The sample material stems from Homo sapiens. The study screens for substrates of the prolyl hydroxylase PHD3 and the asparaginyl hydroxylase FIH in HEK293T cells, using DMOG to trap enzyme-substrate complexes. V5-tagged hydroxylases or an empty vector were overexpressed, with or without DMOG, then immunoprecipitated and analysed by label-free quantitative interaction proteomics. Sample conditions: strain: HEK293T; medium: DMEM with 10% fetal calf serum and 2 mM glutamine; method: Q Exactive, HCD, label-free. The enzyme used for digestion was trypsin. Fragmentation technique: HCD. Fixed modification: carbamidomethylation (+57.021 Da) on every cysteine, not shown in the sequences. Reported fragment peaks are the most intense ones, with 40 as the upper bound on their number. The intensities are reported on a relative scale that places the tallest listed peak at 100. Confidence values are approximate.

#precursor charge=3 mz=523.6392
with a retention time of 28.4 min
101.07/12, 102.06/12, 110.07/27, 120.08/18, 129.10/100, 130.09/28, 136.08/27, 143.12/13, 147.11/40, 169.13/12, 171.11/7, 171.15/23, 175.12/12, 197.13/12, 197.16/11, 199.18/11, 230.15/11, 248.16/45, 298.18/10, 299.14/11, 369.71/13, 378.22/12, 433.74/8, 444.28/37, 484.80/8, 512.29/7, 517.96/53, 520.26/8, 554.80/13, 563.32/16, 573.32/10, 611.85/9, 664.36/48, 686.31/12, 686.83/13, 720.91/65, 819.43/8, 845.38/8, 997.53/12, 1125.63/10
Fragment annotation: 147.11: y1 | 248.16: y2 | 444.28: y4 | 573.32: y5 | 664.36: y11++ | 720.91: y12++ | 378.22: b6++ | 1125.63: b9 | 563.32: b9++ | 611.85: b10++ | 129.10: y1-H2O | 130.09: y1-NH3 | 230.15: y2-H2O | 169.13: b3-H2O++ | 369.71: b6-NH3++ | 433.74: b7-NH3++ | 554.80: b9-NH3++ | 517.96: precursor-NH3+++ | 197.13: int PV | 298.18: int PVT | 101.07: imm. Q | 102.06: imm. E
Leading candidate: KLLREDQLEPVTK (confidence 0.99)
Modified residues: none | Molecular formula: C69H121N19O22 | Theoretical neutral mass: 1567.8934 Da | Precursor error: +1.5 ppm | Share of listed intensity explained: 71% | Backbone bonds with an ion: 8 of 12 | Protein: Helicase ARIP4 (RAD54L2, Q9Y4B4) | Order taken from the database: L3-D6, Q7-L8